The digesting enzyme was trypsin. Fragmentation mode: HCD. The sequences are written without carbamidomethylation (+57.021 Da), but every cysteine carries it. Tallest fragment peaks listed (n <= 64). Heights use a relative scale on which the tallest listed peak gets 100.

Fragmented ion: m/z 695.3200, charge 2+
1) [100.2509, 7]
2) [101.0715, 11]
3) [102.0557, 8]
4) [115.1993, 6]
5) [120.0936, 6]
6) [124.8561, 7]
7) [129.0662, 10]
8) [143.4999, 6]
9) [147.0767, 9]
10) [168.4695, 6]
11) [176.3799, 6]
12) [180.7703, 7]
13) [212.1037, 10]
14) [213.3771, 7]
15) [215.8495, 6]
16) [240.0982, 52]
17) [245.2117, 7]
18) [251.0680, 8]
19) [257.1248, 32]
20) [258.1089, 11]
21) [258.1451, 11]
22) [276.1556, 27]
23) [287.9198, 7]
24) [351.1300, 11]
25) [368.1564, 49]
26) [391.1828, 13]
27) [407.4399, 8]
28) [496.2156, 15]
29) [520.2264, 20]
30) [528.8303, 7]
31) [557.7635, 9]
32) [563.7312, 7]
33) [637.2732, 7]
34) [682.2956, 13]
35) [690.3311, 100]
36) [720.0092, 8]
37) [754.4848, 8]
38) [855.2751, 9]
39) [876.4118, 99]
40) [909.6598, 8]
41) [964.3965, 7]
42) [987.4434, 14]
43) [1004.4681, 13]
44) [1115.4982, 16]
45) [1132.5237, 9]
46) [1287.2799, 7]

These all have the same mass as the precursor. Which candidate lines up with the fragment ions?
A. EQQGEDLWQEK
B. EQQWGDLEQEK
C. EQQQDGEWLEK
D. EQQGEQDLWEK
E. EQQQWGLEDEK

E
b and y ions with a match: 4 for A, 4 for B, 5 for C, 4 for D and 8 for E.

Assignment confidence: 99%
Fragment annotation: 276.1556 is y(2) | 391.1828 is y(3) | 520.2264 is y(4) | 690.3311 is y(6) | 876.4118 is y(7) | 1004.4681 is y(8) | 1132.5237 is y(9) | 258.1089 is b(2) | 258.1451 is y(2)-H2O | 987.4434 is y(8)-NH3 | 1115.4982 is y(9)-NH3 | 557.7635 is y(9)-H2O++ | 240.0982 is b(2)-H2O | 368.1564 is b(3)-H2O | 496.2156 is b(4)-H2O | 682.2956 is b(5)-H2O | 102.0557 is a(1) | 257.1248 is int(QQ) | 101.0715 is immonium Q